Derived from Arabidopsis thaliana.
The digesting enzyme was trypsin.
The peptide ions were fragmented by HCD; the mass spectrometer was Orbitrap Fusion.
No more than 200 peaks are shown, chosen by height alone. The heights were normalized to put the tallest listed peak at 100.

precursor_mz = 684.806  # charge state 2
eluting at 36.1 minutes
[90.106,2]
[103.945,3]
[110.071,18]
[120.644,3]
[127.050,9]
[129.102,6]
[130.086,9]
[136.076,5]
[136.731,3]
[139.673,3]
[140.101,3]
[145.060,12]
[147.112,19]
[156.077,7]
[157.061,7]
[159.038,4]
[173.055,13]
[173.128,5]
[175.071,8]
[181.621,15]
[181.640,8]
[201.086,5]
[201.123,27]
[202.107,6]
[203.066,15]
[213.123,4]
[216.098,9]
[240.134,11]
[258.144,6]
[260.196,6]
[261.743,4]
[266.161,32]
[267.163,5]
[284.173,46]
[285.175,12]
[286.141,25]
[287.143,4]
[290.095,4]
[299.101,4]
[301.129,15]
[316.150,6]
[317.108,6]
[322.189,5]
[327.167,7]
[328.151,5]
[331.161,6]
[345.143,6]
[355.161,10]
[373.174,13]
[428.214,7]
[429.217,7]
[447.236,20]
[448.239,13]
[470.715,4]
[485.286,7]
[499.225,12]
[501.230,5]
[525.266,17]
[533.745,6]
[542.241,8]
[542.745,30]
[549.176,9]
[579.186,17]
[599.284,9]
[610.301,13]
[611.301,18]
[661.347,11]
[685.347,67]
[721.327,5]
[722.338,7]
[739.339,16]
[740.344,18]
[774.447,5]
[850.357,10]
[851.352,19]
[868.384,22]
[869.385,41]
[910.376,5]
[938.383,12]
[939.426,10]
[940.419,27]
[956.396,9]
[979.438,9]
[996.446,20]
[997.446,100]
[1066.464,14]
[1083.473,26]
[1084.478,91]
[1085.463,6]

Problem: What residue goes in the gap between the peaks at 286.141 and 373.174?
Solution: The interval measures 87.033 and matches serine (S), residue mass 87.032.

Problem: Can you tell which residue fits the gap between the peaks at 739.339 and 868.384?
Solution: Peak-to-peak difference 129.045; matches glutamate (E), residue mass 129.043.

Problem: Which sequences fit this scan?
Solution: GDLSGAEEYYHK
Estimated probability: 99%
Alternatives: none in contention

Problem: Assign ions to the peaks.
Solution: 110.071 imm. H | 129.102 y1-H2O+ | 130.086 y1-NH3+ | 136.076 imm. Y | 145.060 a2+ | 147.112 y1+ | 173.055 b2+ | 216.098 internal SGA | 258.144 a3+ | 266.161 y2-H2O+ | 267.163 y2-H2O+ iso1 | 284.173 y2+ | 285.175 y2+ iso1 | 286.141 b3+ | 287.143 b3+ iso1 | 316.150 internal DLS | 345.143 internal SGAE | 355.161 b4-H2O+ | 373.174 b4+ | 447.236 y3+ | 501.230 b6+ | 542.241 y9++ | 610.301 y4+ | 721.327 y5-H2O+ | 739.339 y5+ | 851.352 y6-NH3+ | 868.384 y6+ | 939.426 y7+ | 996.446 y8+ | 1066.464 y9-NH3+ | 1083.473 y9+

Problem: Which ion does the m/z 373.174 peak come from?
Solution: It is b4+ at m/z 373.174: the first 4 residues (GDLS), charge 1+.

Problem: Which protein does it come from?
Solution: Tetratricopeptide repeat (TPR)-like superfamily protein (AN1_LOCUS497, A0A654E862), residues 150 to 161; number of other genes with the same peptide: 1.

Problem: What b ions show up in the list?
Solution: b2, b3, b4 and b6.

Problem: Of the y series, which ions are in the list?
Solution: y1, y2, y3, y4, y5, y6, y7, y8 and y9.